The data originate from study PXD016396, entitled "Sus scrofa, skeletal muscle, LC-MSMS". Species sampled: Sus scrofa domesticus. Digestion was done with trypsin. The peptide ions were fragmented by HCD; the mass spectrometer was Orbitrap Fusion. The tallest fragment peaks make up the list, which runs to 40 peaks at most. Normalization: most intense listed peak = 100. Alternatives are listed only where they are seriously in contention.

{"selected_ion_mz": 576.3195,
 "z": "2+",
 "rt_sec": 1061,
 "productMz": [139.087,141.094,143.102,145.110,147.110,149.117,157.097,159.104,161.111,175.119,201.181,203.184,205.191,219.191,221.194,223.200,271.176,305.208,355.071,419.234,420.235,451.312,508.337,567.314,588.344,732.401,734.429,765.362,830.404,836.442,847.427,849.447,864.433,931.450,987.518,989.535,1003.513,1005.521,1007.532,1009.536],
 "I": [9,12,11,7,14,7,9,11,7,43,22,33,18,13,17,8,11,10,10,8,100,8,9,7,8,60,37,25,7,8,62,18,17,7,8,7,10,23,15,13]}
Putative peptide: (itraq8)-DGSSGGVIR [99%]
Modifications: an iTRAQ 8-plex tag on the N-terminus | Molecular formula: C40[13C]7H82N15[15N]O17 | Monoisotopic mass: 1150.6249 Da | Precursor error: -0.4 ppm | Bond coverage: 5 of 8 | From protein: Proteasome subunit beta (PSMB6, A0A8D1LQV4) | Residues: 203-211 | Organism: Sus scrofa | Observed mass: 1150.624 Da
Peak assignments: 175.12 -> y1; 588.34 -> y6; 732.40 -> y8; 420.24 -> b1; 765.36 -> b6; 864.43 -> b7; 271.18 -> y2-NH3; 836.44 -> a7; 567.31 -> parent-H2O^2